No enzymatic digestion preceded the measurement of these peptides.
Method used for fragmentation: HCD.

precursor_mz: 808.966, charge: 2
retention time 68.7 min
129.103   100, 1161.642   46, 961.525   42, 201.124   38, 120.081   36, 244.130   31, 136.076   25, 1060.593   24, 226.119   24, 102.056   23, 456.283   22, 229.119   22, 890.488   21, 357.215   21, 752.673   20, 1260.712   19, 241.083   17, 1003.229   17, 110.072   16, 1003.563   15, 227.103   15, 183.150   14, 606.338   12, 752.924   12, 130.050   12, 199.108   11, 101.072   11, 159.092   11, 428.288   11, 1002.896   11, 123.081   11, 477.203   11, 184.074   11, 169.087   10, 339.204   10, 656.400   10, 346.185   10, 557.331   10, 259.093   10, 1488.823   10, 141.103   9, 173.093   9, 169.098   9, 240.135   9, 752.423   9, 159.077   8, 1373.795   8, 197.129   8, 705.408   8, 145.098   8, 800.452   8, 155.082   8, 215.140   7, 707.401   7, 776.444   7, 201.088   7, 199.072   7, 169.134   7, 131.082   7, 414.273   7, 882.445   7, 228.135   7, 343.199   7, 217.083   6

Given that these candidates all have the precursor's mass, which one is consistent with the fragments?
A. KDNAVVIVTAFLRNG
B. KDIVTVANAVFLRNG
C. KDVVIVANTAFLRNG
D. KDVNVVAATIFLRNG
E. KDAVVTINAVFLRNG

The answer is B, KDIVTVANAVFLRNG. Matches (b and y ions) = 5 for A, 16 for B, 6 for C, 6 for D and 9 for E.

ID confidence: 99%
Annotated peaks: 346.185 = y3 | 606.338 = y5 | 705.408 = y6 | 776.444 = y7 | 890.488 = y8 | 961.525 = y9 | 1060.593 = y10 | 1161.642 = y11 | 1260.712 = y12 | 1373.795 = y13 | 1488.823 = y14 | 244.130 = b2 | 357.215 = b3 | 456.283 = b4 | 557.331 = b5 | 656.400 = b6 | 226.119 = b2-18 | 227.103 = b2-17 | 339.204 = b3-18 | 428.288 = a4 | 800.452 = p-17^2 | 120.081 = imm. F